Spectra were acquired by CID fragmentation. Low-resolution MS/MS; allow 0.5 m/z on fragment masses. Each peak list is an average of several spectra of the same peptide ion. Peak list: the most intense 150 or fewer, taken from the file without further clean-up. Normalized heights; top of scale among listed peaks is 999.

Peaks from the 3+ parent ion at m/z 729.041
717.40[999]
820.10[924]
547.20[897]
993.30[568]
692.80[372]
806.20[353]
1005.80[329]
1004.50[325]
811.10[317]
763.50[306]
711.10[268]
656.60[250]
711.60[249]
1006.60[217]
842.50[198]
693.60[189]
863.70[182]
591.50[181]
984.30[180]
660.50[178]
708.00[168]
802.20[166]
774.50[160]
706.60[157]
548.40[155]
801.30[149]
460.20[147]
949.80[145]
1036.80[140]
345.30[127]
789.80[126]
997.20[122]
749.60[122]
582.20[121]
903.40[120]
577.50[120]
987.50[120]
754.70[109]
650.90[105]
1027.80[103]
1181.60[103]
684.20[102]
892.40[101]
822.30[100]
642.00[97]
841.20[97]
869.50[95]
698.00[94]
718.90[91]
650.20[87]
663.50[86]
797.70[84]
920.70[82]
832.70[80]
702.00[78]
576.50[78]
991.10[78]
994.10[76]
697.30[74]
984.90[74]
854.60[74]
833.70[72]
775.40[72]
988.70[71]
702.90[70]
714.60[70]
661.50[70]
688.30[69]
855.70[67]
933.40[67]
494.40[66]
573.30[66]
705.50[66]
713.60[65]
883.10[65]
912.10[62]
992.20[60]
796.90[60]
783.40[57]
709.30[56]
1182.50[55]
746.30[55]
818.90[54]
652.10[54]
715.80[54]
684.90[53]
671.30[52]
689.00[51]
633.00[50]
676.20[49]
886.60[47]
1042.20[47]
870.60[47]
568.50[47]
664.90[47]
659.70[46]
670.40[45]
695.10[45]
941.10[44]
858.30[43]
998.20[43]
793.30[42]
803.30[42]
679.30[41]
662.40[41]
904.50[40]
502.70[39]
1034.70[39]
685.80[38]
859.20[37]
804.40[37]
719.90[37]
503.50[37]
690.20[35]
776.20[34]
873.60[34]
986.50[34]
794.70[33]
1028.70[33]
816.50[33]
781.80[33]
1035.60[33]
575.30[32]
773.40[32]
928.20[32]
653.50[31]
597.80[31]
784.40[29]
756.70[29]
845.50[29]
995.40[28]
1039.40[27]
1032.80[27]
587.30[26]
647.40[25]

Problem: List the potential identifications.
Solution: LSSDTALLGHSVTENLSDGLR [0.99]

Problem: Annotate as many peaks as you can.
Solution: 345.30 = y3 | 460.20 = y4 | 547.20 = y5 | 575.30 = b6 | 591.50 = b12²⁺ | 642.00 = b13²⁺ | 660.50 = y6 | 661.50 = y6 iso1 | 688.30 = b7 | 692.80 = y13²⁺ | 706.60 = b14²⁺ | 749.60 = y14²⁺ | 763.50 = b15²⁺ | 774.50 = y7 | 775.40 = y7 iso1 | 801.30 = b8 | 806.20 = y15²⁺ | 811.10 = b16-H2O²⁺ | 820.10 = b16²⁺ | 863.70 = b17²⁺ | 892.40 = y17²⁺ | 903.40 = y8 | 904.50 = y8 iso1 | 949.80 = y18²⁺ or b19²⁺ | 987.50 = y9-NH3 | 993.30 = y19²⁺ | 997.20 = b20-H2O²⁺ | 1004.50 = y9 | 1005.80 = b20²⁺ | 1036.80 = y20²⁺ | 1181.60 = b12 | 1182.50 = b12 iso1

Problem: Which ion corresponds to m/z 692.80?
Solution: The ion y13²⁺ gives the peak at m/z 692.80; it corresponds to the last 13 residues (GHSVTENLSDGLR), charge 2+.

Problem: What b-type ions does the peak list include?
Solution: b6, b7, b8, b12, b13, b14, b15, b16, b17 and b20.

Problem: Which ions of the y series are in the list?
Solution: y3, y4, y5, y6, y7, y8, y9, y13, y14, y15, y17, y19 and y20.